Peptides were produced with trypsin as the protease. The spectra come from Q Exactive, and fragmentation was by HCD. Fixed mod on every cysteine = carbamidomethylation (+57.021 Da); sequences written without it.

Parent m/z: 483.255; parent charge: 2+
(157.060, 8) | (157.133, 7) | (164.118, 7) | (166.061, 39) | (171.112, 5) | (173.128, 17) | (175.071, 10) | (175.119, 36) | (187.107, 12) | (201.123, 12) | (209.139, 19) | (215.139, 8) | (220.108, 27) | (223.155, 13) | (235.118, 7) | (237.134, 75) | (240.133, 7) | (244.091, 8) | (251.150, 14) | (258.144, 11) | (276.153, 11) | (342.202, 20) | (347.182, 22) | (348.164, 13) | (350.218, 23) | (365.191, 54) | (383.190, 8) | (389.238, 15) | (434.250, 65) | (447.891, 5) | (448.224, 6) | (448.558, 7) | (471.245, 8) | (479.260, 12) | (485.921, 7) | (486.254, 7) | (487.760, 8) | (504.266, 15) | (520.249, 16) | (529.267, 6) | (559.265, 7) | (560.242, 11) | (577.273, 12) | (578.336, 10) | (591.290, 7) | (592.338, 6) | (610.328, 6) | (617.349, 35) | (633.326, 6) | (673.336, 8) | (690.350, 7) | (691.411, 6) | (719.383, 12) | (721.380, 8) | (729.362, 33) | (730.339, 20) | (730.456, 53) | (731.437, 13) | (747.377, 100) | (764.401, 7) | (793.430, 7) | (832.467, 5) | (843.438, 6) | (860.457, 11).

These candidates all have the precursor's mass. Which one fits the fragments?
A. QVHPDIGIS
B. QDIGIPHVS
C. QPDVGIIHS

A
Compare the matched b and y ions: 8 for A, 2 for B and 2 for C.

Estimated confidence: 0.99
Assigned peaks: 747.377: b7, 365.191: b3, 729.362: b7-H2O, 347.182: b3-H2O, 730.339: b7-NH3, 389.238: y4, 504.266: y5, 348.164: b3-NH3, 719.383: a7, 201.123: y2-H2O, 577.273: b5, 860.457: b8, 258.144: y3-H2O, 276.153: y3, 560.242: b5-NH3, 673.336: b6-NH3, 383.190: internal-PDIG, 559.265: b5-H2O, 486.254: y5-H2O, 690.350: b6, 843.438: b8-NH3, 832.467: a8